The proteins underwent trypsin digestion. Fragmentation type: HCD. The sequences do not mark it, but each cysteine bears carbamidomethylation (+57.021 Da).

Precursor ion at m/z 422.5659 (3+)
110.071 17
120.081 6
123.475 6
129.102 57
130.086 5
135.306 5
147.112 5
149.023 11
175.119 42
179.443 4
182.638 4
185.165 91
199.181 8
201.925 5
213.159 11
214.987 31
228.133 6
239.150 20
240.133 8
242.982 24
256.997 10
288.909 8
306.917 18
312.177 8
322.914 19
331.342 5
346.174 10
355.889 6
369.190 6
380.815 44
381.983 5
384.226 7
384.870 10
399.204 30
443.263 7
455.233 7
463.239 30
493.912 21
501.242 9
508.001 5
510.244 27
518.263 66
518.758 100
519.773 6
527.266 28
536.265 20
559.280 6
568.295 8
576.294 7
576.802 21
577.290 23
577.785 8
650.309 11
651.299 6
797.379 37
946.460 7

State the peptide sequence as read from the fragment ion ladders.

From precursor m/z 422.5659 and charge 3+, the neutral mass comes to 1264.676 Da.

y series, C-terminal residue first, counted from water plus a proton (19.018):
y1 175.119: +156.101 = R
y2 312.177: +137.058 = H
y3 399.204: +87.027 = S
y4 536.265: +137.061 = H
y5 650.309: +114.044 = N
y6 797.379: +147.070 = F
How far from the last y ion to MH+? 468.30 = a gap that this step does not resolve

So far the sequence reads <468.30>FNHSHR, with masses in place of the unread parts.

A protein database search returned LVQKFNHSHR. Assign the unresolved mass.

LVQK accounts for the 468.30 gap (calc. 468.306).
Total: 1264.679 Da calculated, 1264.676 Da from the precursor.

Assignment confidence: high
Peaks accounted for: y1 +R 175.119, y2 +H 312.177, y3 +S 399.204, y4 +H 536.265, y5 +N 650.309, y6 +F 797.379, y7(2+) +K 463.239, y8(2+) +Q 527.266, y9(2+) +V 576.802, y9(3+) 384.870, b2 +LV 213.159, y8-NH3(2+) 518.758, y9-NH3(2+) 568.295, a2 185.165, internal VQ 228.133, H immonium 110.071, F immonium 120.081